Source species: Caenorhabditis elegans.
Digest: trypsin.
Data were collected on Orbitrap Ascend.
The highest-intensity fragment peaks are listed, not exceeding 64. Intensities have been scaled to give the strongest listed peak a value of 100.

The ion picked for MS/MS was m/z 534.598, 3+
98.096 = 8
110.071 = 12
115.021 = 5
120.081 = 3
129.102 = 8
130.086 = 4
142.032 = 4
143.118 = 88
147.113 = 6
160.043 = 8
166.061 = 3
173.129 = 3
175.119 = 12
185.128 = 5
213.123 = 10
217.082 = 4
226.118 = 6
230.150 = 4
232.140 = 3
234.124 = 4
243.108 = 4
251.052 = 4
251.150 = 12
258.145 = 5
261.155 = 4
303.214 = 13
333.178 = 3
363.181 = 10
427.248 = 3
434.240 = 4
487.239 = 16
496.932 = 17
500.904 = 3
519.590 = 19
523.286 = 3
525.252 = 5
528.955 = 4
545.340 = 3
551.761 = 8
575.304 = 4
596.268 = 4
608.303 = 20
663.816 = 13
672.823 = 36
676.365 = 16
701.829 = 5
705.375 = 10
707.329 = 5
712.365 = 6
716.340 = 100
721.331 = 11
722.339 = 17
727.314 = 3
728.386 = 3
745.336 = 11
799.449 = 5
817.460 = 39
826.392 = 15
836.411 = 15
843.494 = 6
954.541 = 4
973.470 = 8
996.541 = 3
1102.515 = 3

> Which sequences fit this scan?
[Carbamidomethyl]-LSELEHMC[Carbamidomethyl]LEKR
ID confidence: 85%
Other candidates: something else, probability 15%

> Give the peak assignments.
110.071 -> H immonium; 143.118 -> a(1); 175.119 -> y(1); 217.082 -> int. SE; 230.150 -> a(2); 258.145 -> b(2); 303.214 -> y(2); 487.239 -> y(7)^2; 545.340 -> y(4); 551.761 -> y(8)^2; 608.303 -> y(9)^2; 663.816 -> y(10)-18^2; 672.823 -> y(10)^2; 705.375 -> y(5); 707.329 -> y(11)-18^2; 716.340 -> y(11)^2; 836.411 -> y(6); 973.470 -> y(7); 1102.515 -> y(8)

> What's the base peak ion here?
Identity of m/z 716.340: y(11)^2 - the last 11 residues (SELEHMCLEKR), charge 2+.

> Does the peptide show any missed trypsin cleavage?
1 left uncut: after K11.

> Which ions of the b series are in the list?
b2.